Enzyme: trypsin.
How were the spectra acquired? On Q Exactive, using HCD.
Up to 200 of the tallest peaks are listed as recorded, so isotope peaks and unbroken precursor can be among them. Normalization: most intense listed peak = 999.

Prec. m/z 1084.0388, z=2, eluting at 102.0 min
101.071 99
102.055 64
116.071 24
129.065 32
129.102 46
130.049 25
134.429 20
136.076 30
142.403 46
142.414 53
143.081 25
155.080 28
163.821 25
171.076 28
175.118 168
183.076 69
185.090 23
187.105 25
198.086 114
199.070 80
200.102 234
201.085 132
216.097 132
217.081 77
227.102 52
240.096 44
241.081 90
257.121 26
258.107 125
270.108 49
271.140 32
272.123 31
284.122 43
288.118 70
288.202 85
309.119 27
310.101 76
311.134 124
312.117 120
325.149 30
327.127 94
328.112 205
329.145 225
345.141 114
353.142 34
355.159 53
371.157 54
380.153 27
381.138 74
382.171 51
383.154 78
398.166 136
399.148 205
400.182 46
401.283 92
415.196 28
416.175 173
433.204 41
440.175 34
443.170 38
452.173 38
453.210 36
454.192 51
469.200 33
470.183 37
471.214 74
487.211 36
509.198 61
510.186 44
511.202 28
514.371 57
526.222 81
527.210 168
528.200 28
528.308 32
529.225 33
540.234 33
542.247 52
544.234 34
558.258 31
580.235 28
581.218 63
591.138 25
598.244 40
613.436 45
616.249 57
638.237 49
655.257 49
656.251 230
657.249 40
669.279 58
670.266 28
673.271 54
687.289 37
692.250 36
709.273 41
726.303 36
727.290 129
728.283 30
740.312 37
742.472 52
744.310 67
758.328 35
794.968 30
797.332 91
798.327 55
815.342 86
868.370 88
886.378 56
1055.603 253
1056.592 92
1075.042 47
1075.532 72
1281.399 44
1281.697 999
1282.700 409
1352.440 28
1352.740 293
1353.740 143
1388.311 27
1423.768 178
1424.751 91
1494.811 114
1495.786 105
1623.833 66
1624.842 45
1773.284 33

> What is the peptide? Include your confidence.
QSEAQEAAAPEPSEEVLLLR, 99%

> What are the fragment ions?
[(101.07, "a1"), (102.06, "imm. E"), (143.08, "AA internal"), (175.12, "y1"), (183.08, "EA-H2O internal"), (185.09, "PS internal"), (198.09, "b2-H2O"), (199.07, "b2-NH3"), (200.10, "AQ internal"), (201.09, "EA internal"), (216.10, "b2"), (217.08, "SE internal"), (227.10, "PE internal"), (240.10, "QE-H2O internal"), (258.11, "QE internal"), (270.11, "SEA-H2O internal"), (272.12, "EAA internal"), (288.12, "SEA internal"), (288.20, "y2"), (311.13, "EAQ-H2O internal"), (327.13, "b3-H2O"), (328.11, "b3-NH3"), (329.15, "EAQ internal"), (345.14, "b3"), (398.17, "b4-H2O"), (399.15, "b4-NH3"), (400.18, "AQEA internal"), (401.28, "y3"), (416.18, "b4"), (514.37, "y4"), (526.22, "b5-H2O"), (527.21, "b5-NH3"), (544.23, "b5"), (613.44, "y5"), (655.26, "b6-H2O"), (656.25, "b6-NH3"), (657.25, "b6-NH3 13C"), (673.27, "b6"), (726.30, "b7-H2O"), (727.29, "b7-NH3"), (742.47, "y6"), (744.31, "b7"), (797.33, "b8-H2O"), (815.34, "b8"), (868.37, "b9-H2O"), (886.38, "b9"), (1055.60, "y9"), (1075.04, "prec-H2O^2"), (1075.53, "prec-NH3^2"), (1281.70, "y11"), (1282.70, "y11 13C"), (1352.74, "y12"), (1353.74, "y12 13C"), (1423.77, "y13"), (1494.81, "y14"), (1623.83, "y15"), (1624.84, "y15 13C")]

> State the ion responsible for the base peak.
For m/z 1281.697, the assignment is y11: the last 11 residues (PEPSEEVLLLR), charge 1+.